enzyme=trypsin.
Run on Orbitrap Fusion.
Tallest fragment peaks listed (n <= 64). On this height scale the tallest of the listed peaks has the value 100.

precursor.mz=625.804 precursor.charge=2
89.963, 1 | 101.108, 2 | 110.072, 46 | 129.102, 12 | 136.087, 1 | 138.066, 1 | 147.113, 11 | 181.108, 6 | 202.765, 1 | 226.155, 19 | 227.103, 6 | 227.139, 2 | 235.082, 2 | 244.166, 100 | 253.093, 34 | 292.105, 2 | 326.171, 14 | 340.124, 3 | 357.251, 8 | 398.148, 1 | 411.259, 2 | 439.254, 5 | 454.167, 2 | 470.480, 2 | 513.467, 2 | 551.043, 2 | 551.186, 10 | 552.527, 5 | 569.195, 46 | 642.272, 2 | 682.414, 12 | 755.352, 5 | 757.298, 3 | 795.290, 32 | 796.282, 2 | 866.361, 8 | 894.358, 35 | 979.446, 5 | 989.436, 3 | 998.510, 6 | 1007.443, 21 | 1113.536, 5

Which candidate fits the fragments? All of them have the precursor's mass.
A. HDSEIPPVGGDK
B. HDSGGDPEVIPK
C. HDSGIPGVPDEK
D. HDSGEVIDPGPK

Answer: B, HDSGGDPEVIPK. Tally of matched b and y ions: 5 for A, 14 for B, 5 for C and 7 for D.

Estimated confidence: very high
Assignments: Imm-K at 101.108, Imm-H at 110.072, y1-H2O at 129.102, y1 at 147.113, y2-H2O at 226.155, PE internal at 227.103, y2-NH3 at 227.139, b2-H2O at 235.082, y2 at 244.166, b2 at 253.093, PEV internal at 326.171, b3 at 340.124, y3 at 357.251, b8 2+ at 398.148, PEVI internal at 439.254, b5 at 454.167, b6-H2O at 551.186, b6 at 569.195, y6 at 682.414, b8 at 795.290, a9 at 866.361, b9 at 894.358, a10 at 979.446, b10-H2O at 989.436, y10 at 998.510, b10 at 1007.443, y11 at 1113.536